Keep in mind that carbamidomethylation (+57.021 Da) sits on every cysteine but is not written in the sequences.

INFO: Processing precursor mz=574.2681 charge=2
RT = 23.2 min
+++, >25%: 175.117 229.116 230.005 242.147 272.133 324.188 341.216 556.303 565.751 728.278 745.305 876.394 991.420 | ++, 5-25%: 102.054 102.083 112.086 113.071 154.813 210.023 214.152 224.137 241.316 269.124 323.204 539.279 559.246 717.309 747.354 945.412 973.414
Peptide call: RDEASGEVER
Conf.: 99%
Next best: none
Modifications: none
Matched intensity: 60%
Precursor neutral mass: 1146.522 Da
Order not fixed by the main ion series: A4-S5, G6-E7, V8-E9
Explained peaks: 102.05 -> Imm-E | 112.09 -> Imm-R-NH3 | 175.12 -> y1 | 229.12 -> int EV | 272.13 -> b2 | 559.25 -> b5 | 565.75 -> p-NH3²⁺ | 717.31 -> a7 | 728.28 -> b7-NH3 | 745.31 -> b7 | 747.35 -> y7 | 876.39 -> y8 | 945.41 -> a9 | 973.41 -> b9 | 991.42 -> y9

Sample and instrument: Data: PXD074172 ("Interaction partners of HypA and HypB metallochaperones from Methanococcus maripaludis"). The sample under study is from Methanococcus maripaludis. The protein sample was treated with trypsin for digestion. The instrument used was Orbitrap Fusion Lumos.